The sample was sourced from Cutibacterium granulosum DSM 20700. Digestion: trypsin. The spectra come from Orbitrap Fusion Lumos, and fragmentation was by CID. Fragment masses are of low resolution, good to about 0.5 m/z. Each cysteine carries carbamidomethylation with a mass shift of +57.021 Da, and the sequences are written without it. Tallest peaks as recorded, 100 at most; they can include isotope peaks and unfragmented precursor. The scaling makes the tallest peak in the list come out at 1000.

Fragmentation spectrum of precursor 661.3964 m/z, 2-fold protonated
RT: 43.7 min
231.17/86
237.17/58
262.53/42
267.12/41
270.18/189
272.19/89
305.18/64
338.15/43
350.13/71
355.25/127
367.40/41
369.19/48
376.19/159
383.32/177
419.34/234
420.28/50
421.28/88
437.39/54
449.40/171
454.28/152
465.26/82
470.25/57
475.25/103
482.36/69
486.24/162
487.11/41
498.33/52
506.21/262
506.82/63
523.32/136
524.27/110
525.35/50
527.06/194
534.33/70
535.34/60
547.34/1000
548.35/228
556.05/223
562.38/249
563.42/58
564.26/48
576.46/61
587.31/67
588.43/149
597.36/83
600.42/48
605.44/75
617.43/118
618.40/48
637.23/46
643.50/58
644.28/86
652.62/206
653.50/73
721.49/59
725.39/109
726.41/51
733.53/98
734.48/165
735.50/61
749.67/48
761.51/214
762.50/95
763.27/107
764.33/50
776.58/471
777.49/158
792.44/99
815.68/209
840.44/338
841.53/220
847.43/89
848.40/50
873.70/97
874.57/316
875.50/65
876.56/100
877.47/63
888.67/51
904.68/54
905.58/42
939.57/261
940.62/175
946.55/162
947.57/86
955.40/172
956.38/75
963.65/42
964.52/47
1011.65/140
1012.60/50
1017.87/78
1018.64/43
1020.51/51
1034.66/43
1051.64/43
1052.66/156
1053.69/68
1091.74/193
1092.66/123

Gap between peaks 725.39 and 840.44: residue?
The residue matching the gap of 115.05 is aspartate (D), residue mass 115.03.

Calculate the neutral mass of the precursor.
Taking the proton mass 1.00728 off the m/z and then multiplying by 2 gives 1320.778 Da.

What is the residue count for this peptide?
It has 13 residues.

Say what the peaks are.
231.17 = y2-NH3, 270.18 = b3, 305.18 = y3, 355.25 = a4, 376.19 = y4, 383.32 = b4, 454.28 = a5, 470.25 = y9++, 475.25 = y5, 482.36 = b5, 588.43 = y6, 597.36 = b6, 652.62 = precursor-H2O++, 725.39 = y7, 726.41 = y7 M+1, 734.48 = b7, 735.50 = b7 M+1, 840.44 = y8, 841.53 = y8 M+1, 847.43 = b8, 848.40 = b8 M+1, 939.57 = y9, 940.62 = y9 M+1, 946.55 = b9, 947.57 = b9 M+1, 1034.66 = y10-H2O, 1052.66 = y10, 1053.69 = y10 M+1

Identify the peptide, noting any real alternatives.
LGVLVDHLVAGTK (0.99)

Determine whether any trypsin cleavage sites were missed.
It has none.

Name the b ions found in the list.
b3, b4, b5, b6, b7, b8 and b9.